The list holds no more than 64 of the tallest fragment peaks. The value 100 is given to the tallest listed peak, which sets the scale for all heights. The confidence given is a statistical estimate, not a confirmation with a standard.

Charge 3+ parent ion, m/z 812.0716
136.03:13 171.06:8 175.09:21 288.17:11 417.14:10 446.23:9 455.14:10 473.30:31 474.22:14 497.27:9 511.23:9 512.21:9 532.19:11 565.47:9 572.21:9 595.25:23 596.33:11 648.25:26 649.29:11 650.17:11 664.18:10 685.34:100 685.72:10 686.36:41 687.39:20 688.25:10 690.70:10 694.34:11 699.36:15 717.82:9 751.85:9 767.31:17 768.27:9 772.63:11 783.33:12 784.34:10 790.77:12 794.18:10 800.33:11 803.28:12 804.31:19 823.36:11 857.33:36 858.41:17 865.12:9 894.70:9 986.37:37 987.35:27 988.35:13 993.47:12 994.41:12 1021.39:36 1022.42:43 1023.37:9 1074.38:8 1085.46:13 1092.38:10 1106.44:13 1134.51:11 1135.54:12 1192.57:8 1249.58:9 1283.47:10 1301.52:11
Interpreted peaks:
m/z 175.09: y1
m/z 288.17: y2
m/z 473.30: y4
m/z 685.34: y6
m/z 800.33: y7
m/z 857.33: y8
m/z 986.37: y9
m/z 1085.46: y10
m/z 648.25: b5
m/z 1021.39: b8
m/z 511.23: b8^2
m/z 1134.51: b9
m/z 993.47: a8
m/z 455.14: b7^2 or y4-H2O
m/z 783.33: y7-NH3 or a6
m/z 136.03: immonium Y
m/z 649.29: b5 13C
m/z 858.41: y8 13C
m/z 987.35: y9 13C
Likeliest peptide: DRQTFYPLLGGTVEGDPDNALR, secure
Theoretical neutral mass: 2433.1925 Da
Mass error: +0.2 ppm
Intensity explained: 44%
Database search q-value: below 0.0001
Source protein: glycerophosphodiester phosphodiesterase (Tery_2777, Q110W5)
Species: Trichodesmium erythraeum
Measured neutral mass: 2433.193 Da
Order not fixed by the main ion series: D1-F5, Y6-L8, G10-T12, P17-D18, N19-A20

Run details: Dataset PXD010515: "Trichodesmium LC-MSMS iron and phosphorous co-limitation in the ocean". Source organism: Trichodesmium erythraeum IMS101. Experimental condition: strain: IMS101. The digesting enzyme was trypsin. Instrument for these spectra: Orbitrap Fusion. Fragment masses are of low resolution, good to about 0.5 m/z.